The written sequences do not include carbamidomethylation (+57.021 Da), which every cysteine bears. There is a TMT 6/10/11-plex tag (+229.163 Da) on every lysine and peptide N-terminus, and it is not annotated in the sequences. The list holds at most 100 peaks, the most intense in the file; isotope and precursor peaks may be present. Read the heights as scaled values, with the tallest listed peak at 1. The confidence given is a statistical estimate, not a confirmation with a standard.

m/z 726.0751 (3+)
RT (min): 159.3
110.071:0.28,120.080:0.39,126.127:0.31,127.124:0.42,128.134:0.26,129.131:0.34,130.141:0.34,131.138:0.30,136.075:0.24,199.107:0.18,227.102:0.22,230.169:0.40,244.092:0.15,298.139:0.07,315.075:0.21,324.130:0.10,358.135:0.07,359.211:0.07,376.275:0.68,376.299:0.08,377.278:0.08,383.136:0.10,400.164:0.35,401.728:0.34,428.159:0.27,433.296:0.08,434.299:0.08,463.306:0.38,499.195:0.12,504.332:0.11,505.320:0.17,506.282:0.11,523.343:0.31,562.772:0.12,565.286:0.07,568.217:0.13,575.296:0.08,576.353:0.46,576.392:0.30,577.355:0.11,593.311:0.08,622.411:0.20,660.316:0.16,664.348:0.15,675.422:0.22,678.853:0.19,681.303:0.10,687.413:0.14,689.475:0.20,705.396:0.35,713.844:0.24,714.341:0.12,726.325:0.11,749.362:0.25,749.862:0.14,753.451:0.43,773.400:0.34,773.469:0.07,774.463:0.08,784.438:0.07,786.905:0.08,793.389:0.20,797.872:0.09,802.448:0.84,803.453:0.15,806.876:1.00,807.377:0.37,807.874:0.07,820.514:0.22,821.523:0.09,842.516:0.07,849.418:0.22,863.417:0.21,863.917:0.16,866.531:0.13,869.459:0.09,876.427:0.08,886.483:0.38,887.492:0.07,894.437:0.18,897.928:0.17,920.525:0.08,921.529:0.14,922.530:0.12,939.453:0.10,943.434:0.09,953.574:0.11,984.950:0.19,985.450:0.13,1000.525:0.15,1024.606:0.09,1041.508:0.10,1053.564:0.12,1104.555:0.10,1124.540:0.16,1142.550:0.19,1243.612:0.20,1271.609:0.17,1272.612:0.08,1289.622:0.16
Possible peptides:
1) EWDLLNENIMLLSK - 99%
Mods: only the fixed ones
Calculated mass: 2175.2015 Da
Backbone bonds with an ion: 11 of 13
Order not fixed by the main ion series: W2-D3, E7-N8
Assigned peaks:
| m/z | ion |
|---|---|
| 376.275 | y1 |
| 127.124 | reporter ion |
| 230.169 | tag ion |
| 463.306 | y2 |
| 886.483 | b5 |
| 773.400 | b4 |
| 129.131 | reporter ion |
| 130.141 | reporter ion |
| 126.127 | reporter ion |
| 576.392 | y3 |
| 131.138 | reporter ion |
| 128.134 | reporter ion |
| 820.514 | y5 |
| 1243.612 | b8 |
| 689.475 | y4 |
| 660.316 | b3 |
| 1000.525 | b6 |
| 821.523 | y5 isotope |
| 377.278 | y1 isotope |
| 887.492 | b5 isotope |
| 359.211 | b1 |

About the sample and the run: The sample was obtained from Felis catus. Conditions of this sample: material: kidney cortex. The proteins had been digested by trypsin. Data were collected on Orbitrap Fusion Lumos.